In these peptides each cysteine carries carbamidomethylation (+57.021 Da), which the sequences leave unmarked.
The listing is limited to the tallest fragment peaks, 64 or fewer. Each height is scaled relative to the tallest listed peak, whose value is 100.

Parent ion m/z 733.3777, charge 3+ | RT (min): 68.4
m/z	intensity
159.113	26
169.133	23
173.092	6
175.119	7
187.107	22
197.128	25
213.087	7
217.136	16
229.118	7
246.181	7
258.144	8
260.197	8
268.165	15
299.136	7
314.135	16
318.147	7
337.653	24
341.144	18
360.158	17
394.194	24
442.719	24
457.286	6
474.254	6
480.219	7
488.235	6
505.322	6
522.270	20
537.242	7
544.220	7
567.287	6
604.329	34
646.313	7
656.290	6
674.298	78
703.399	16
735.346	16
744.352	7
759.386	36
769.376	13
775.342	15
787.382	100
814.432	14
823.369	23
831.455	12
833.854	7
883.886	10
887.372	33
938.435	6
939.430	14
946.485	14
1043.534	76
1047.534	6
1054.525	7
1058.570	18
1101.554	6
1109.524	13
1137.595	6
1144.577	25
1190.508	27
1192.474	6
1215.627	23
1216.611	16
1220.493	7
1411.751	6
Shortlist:
#1 HGHGVGEIPVATPDQVSLQEK (0.99)
Molecular formula: C95H152N28O32 | Theoretical neutral mass: 2197.1127 Da | Explained intensity: 66% | Measured neutral mass: 2197.111 Da | Residues whose order the peaks leave open: H1-V5, G6-E7, S17-K21
Matched peaks: 787.382: b8, 674.298: b7, 1043.534: y9, 759.386: a8, 604.329: y5, 159.113: int VS-28, 1144.577: y10, 197.128: int PV, 337.653: b7^2, 442.719: b9^2, 394.194: b8^2, 169.133: int PV-28, 1215.627: y11, 187.107: int VS, 522.270: y9^2, 341.144: int PDQ, 314.135: b3-18, 703.399: y6, 268.165: int PVA, 946.485: y8, 814.432: y7-17, 769.376: b8-18, 831.455: y7, 258.144: y2-18, 213.087: int PD, 173.092: int AT, 488.235: b5, 656.290: b7-18, 1411.751: y13

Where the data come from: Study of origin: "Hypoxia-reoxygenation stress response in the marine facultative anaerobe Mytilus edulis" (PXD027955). The sample comes from Mytilus edulis. The enzyme used for digestion was trypsin. Spectra from Q Exactive.